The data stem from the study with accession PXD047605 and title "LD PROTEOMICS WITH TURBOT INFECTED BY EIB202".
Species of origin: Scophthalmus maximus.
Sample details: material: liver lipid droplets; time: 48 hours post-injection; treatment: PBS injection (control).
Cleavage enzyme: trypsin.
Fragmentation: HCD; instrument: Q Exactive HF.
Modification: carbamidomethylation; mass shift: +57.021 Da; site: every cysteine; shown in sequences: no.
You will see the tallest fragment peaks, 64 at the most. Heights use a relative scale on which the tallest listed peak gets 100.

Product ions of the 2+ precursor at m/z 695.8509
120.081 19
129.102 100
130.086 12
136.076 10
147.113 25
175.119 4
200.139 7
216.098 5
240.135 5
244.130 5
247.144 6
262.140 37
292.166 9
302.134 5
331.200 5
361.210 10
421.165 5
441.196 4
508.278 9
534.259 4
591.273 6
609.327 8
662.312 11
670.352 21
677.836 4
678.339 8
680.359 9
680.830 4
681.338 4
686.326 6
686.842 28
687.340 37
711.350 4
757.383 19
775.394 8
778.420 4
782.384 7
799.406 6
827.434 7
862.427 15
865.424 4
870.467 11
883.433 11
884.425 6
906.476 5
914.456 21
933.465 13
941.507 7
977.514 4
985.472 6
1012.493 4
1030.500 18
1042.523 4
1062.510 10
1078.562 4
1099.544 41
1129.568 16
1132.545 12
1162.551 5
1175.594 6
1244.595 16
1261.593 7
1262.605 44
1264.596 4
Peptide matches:
1. KYGQSFATFVDK: very high
Calculated mass: 1389.6929 Da; Precursor mass error: -4.0 ppm; Matched intensity: 63%; Cleavages seen: 11 of 11
Ion assignments:
120.081 → imm. F
129.102 → y1-H2O
130.086 → y1-NH3
136.076 → imm. Y
147.113 → y1
244.130 → y2-H2O
247.144 → internal FV
262.140 → y2
292.166 → b2
361.210 → y3
508.278 → y4
609.327 → y5
680.359 → y6
687.340 → precursor-NH3++
711.350 → b6
782.384 → b7
827.434 → y7
865.424 → b8-H2O
883.433 → b8
914.456 → y8
1012.493 → b9-H2O
1030.500 → b9
1042.523 → y9
1099.544 → y10
1129.568 → b10
1244.595 → b11
1262.605 → y11
Probably co-isolated: QSLEASLAETEGR, charge 2, m/z 695.84; its peaks: y1 175.119, b2 216.098, y5 591.273, y6 662.312, y7 775.394, y8 862.427, y9 933.465, y10 1062.510, y11 1175.594